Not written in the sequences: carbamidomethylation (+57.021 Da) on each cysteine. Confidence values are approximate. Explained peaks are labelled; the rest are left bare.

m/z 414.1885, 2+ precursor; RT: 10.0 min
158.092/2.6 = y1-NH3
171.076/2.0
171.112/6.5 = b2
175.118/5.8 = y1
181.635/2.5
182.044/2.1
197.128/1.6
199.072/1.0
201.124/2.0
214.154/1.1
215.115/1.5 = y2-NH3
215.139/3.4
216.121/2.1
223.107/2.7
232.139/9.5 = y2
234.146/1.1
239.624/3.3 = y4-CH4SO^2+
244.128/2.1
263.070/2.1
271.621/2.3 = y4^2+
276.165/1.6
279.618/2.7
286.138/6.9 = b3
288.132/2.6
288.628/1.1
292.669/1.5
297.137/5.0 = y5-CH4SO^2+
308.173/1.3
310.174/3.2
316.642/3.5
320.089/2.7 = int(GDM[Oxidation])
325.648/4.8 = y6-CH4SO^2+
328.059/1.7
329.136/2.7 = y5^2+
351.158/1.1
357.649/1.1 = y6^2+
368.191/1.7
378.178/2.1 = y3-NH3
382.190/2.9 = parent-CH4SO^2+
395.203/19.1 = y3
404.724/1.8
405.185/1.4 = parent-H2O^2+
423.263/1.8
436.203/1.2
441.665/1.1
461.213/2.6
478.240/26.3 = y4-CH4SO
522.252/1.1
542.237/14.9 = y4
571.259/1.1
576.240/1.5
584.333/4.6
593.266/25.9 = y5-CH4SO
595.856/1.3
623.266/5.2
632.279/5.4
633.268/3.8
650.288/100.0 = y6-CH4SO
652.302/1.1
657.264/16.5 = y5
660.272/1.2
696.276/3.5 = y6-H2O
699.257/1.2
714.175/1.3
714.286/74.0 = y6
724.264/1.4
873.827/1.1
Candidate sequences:
  LGDM[Oxidation]YGR [0.99]
Modified residues: oxidation on M4; Calculated monoisotopic mass: 826.3643 Da; Precursor mass error: -2.3 ppm; Share of listed intensity explained: 80%; Cleavages seen: 6 of 6; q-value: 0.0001; Measured neutral mass: 826.362 Da; Residues the ladder does not order: none

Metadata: Sample source (organism): Saccharomyces cerevisiae. Experimental condition: strain: BY4741; material: isolated vacuoles; genotype: vps35 deletion; time: stationary phase. Digestion protease: trypsin. MS2 spectra: HCD, acquired on Orbitrap Eclipse.